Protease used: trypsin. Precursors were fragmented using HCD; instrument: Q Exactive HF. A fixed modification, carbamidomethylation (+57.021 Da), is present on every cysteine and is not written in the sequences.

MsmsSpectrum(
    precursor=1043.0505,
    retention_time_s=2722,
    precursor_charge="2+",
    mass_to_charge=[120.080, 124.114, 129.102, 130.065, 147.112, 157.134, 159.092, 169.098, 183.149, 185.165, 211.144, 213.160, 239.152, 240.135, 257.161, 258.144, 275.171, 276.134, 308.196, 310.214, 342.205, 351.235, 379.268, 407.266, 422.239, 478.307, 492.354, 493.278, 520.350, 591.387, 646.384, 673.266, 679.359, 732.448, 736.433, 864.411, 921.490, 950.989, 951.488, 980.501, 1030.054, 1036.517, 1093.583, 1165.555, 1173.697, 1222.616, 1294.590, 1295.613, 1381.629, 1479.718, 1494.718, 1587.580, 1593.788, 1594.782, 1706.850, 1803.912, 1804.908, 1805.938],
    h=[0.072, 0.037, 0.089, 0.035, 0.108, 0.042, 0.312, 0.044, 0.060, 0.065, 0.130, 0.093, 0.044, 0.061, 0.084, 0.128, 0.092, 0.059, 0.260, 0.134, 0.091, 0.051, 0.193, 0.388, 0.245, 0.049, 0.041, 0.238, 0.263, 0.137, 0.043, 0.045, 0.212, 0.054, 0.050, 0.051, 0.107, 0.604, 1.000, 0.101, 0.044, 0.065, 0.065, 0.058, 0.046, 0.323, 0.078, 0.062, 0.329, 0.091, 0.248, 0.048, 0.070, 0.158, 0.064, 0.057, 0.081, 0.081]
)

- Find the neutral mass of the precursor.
  It comes to 2084.086 Da, via (m/z − 1.00728) × 2.

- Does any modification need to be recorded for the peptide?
  No modifications to list.

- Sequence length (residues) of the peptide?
  Residue count: 18.

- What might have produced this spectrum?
  #1 IAPPLVISEEDLEWAFQK: 99%

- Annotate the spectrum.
  imm F (120.080); y1-H2O (129.102); y1 (147.112); a2 (157.134); imm W (159.092); int(AP) (169.098); int(PL-CO) (183.149); int(LV-CO) (185.165); int(PL) (211.144); int(LV) (213.160); y2-H2O (257.161); y2-NH3 (258.144); y2 (275.171); int(FQ) (276.134); int(PPL) (308.196); int(PLV) (310.214); int(PPLV) (407.266); y3 (422.239); y4 (493.278); int(PPLVI) (520.350); b6 (591.387); y5 (679.359); y7 (921.490); y16 2+ (950.989); y16 2+ isotope (951.488); y8 (1036.517); y9 (1165.555); y10 (1294.590); y11 (1381.629); y12 (1494.718); y13 (1593.788); y14 (1706.850); y15 (1803.912); y15 isotope (1804.908)

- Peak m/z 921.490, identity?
  The peak at m/z 921.490 belongs to y7, i.e. the last 7 residues (LEWAFQK), charge 1+.

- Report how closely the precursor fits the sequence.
  Against the calculated m/z of 1043.0488, the error is +1.6 ppm.